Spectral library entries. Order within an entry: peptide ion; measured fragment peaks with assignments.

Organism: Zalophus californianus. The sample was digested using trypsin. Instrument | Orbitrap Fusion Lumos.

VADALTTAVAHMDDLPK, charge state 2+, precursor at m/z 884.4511
129.10 25 y1-18
136.08 22
147.11 26 y1
171.11 30 b2
173.13 28
175.12 29
217.13 43
244.17 99 y2
245.13 39
258.11 38 int. ADA
286.14 100 b3
316.17 24
329.18 24 a4
357.18 49 b4
371.19 25 int. ADAL
499.16 26 int. HMDD
554.77 34
570.20 27
612.25 23
654.39 22
683.28 32
718.35 28 y6
782.36 23
784.42 33
841.36 22
843.42 22
852.42 22
853.39 22
855.41 43 y7
865.43 22
926.44 62 y8
942.40 39
1025.51 44 y9
1055.49 40
1096.55 37 y10
1124.61 25
1197.60 46 y11
1298.65 78 y12
1323.70 27
1411.69 32
Posterior probability: 99%

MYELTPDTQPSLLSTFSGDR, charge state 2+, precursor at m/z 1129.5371
101.07 7 imm Q
120.08 8 imm F
129.10 7
136.08 19 imm Y
175.12 22 y1
197.13 5 int. LT-18
213.09 11 int. PD
215.14 11 int. LT
222.10 6
243.13 7 int. EL
265.12 6 int. YE-28
267.12 57 a2
293.11 22 int. YE
295.11 34 b2
296.12 7 int. TPD-18
314.14 10 int. TPD
326.17 16 int. ELT-18
344.18 6 int. ELT
406.20 7 int. YEL
424.16 43 b3
427.22 5 int. LTPD
434.20 6 y4
442.20 13 int. PDTQ
480.18 7
581.27 6 y5
682.32 8 y6
686.41 11
769.35 20 y7
882.44 15 y8
1082.55 9 y10
1161.60 7 y11-18
1179.61 100 y11
1307.67 9 y12
1408.71 37 y13
1523.74 6 y14
1602.79 11 y15-18
1603.76 8 y15-17
1620.79 94 y15
1677.81 6 b15
1721.83 10 y16
Posterior probability: 99%

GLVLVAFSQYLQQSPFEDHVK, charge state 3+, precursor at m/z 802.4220
101.07 11 imm Q
120.08 21 imm F
129.10 8 y1-18
136.08 17 imm Y
143.12 43 a2
171.11 49 b2
185.17 28 int. LV-28
191.12 9 int. AF-28
213.16 29 int. LV
216.10 22 int. SQ
219.11 11 int. AF
225.16 25
242.15 7 int. LQ
270.18 100 b3
284.20 11 int. LVA
355.27 12 a4
363.17 9 int. FSQ
379.16 16 int. SQY
383.26 22 b4
405.22 9 int. QYL
498.27 15 y4
597.27 8
626.26 11 int. PFEDH
627.31 10 y5
725.33 12 int. PFEDHV
774.39 8 y6
812.37 8
853.42 9 y14^2
871.44 59 y7
940.45 9
958.47 51 y8
1068.51 11 y9-18
1069.51 30 y9-17
1086.53 20 y9
1179.55 8
1196.58 11 y10-18
1197.56 36 y10-17
1214.59 23 y10
1327.67 31 y11
1490.74 18 y12
Posterior probability: 99%

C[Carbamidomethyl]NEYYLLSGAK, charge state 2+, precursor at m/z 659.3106
116.02 10
120.08 17
129.10 25 y1-18
130.09 11 y1-17
133.04 74 a1
136.08 48 imm Y
147.11 28 y1
184.07 19
201.12 11 y2-17
213.03 14
218.15 11 y2
230.06 60
244.09 10 int. NE
249.16 9 int. YL-28
258.05 40 b2-17
275.08 71 b2
275.17 40 y3
277.16 13 int. YL
327.13 16 int. YY
362.21 96 y4
370.07 9
387.10 37 b3-17
404.13 62 b3
440.22 12 int. YYL
441.16 11
456.18 10 int. EYY
475.29 67 y5
487.13 12
504.16 18
505.15 10
522.17 31
550.16 9 b4-17
588.37 66 y6
751.44 100 y7
857.42 14
886.44 9
914.51 66 y8
957.48 12
1025.54 10 y9-18
1043.55 45 y9
Posterior probability: 99%